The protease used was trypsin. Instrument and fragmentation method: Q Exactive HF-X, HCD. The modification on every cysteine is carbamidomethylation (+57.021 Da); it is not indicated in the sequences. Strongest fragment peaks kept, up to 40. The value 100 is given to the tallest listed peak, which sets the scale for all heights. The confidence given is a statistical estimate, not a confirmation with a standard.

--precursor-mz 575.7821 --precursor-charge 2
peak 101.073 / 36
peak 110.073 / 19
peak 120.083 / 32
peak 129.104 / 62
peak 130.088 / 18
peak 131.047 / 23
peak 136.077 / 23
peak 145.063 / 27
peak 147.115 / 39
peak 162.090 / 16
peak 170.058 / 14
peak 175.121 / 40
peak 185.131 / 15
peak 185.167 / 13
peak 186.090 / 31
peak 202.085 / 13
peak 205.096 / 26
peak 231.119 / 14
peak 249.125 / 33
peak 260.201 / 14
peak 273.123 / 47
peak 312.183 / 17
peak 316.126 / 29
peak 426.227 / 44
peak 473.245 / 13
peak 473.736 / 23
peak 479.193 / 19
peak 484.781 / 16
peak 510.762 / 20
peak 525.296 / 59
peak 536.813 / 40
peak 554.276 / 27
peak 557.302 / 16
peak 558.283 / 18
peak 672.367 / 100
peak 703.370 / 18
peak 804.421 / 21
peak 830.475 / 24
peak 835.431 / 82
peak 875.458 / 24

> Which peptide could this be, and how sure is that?
[Carbamyl]-SGQYFVNHR 90%

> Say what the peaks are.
{"101.073": "Imm-Q", "110.073": "Imm-H", "120.083": "Imm-F", "131.047": "b1", "136.077": "Imm-Y", "170.058": "b2-H2O", "175.121": "y1", "186.090": "int(GQ)", "312.183": "y2", "316.126": "b3", "426.227": "y3", "473.736": "y7-NH3++", "479.193": "b4", "510.762": "y8++", "525.296": "y4", "672.367": "y5", "835.431": "y6"}